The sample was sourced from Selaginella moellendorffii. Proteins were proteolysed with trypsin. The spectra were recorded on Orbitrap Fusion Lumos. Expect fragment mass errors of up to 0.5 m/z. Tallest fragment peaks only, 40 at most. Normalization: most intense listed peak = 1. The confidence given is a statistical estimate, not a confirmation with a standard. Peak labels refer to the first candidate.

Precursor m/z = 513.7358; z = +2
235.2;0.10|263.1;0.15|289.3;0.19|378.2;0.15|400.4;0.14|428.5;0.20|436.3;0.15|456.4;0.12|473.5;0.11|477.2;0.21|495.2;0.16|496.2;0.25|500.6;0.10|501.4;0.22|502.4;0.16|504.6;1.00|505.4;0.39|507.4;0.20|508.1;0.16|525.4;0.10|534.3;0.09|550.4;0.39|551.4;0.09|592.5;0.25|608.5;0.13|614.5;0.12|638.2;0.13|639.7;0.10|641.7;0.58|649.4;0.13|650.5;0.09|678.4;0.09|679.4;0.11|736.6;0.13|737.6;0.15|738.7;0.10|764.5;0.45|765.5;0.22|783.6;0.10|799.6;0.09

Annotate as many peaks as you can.
y3 +GGR = 289.3, y4 +F = 436.3, y5 +N = 550.4, y6 +V = 649.4, y7 +D = 764.5, y8++ +F = 456.4, b2 +DF = 263.1, b3 +D = 378.2, b4 +V = 477.2, a2 = 235.2, precursor-H2O++ = 504.6, y5 isotope = 551.4, y7 isotope = 765.5

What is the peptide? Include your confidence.
DFDVNFGGR
Posterior probability: 0.99
Next best: none found

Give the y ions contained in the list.
y3, y4, y5, y6, y7 and y8.

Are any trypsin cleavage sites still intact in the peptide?
None present.